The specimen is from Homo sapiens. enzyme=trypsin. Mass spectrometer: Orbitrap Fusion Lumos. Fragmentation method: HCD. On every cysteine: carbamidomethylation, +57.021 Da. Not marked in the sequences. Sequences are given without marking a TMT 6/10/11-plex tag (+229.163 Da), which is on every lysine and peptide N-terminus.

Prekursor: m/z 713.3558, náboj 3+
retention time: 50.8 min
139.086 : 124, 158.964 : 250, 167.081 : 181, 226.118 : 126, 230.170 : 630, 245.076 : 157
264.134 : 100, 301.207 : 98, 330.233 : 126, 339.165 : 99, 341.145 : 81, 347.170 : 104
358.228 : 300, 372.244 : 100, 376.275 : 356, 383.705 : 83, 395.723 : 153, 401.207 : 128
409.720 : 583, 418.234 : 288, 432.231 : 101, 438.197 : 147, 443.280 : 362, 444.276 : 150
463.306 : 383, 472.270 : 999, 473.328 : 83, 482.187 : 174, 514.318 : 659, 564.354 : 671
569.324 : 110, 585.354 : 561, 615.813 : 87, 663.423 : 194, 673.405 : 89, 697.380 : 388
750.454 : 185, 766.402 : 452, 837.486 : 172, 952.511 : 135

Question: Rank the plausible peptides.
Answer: QNPQS(ph)PPQDSSVTSK
P(correct): 99%

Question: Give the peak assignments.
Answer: 226.118 int PQ, 230.170 whole tag, 330.233 a1, 341.145 int PQD, 358.228 b1, 376.275 y1, 438.197 int PPQD, 444.276 a2, 463.306 y2, 472.270 b2, 564.354 y3, 569.324 b3, 663.423 y4, 697.380 b4, 750.454 y5, 766.402 b5-H3PO4, 837.486 y6, 952.511 y7

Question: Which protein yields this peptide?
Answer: Protein deacetylase HDAC6 (HDAC6, Q9UBN7), residues 18 to 32.

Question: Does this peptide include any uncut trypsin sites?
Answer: No.